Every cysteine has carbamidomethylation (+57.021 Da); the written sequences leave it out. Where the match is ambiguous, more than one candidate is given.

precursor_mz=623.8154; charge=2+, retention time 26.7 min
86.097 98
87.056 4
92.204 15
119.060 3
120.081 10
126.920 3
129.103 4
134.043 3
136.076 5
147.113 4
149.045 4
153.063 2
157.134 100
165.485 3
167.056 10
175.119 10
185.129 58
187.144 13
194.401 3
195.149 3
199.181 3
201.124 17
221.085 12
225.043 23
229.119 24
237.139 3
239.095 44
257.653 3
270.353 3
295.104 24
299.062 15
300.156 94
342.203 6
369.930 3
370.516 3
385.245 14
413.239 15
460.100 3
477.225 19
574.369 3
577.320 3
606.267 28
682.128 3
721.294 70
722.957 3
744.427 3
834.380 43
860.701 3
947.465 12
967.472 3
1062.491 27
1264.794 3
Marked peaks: 175.12 is y1 +R; 477.23 is y4 +ACA; 606.27 is y5 +E; 721.29 is y6 +D; 834.38 is y7 +I; 947.47 is y8 +L; 1062.49 is y9 +D; 185.13 is b2 +AI; 300.16 is b3 +D; 413.24 is b4 +L; 157.13 is a2; 385.25 is a4; 201.12 is int. ID-CO; 229.12 is int. ID; 342.20 is int. IDL; 86.10 is immonium L/I
Interpretation: AIDLIDEACAR
Estimated confidence: 99%
Alternative assignments: -
Mods: only the fixed ones | Mass error: +11.1 ppm | Intensity explained: 72% | Order not shown by the fragments: A1-I2, A8-A10

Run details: Proteins were digested with trypsin. Peptides were fragmented with HCD and the spectra were recorded on Q Exactive.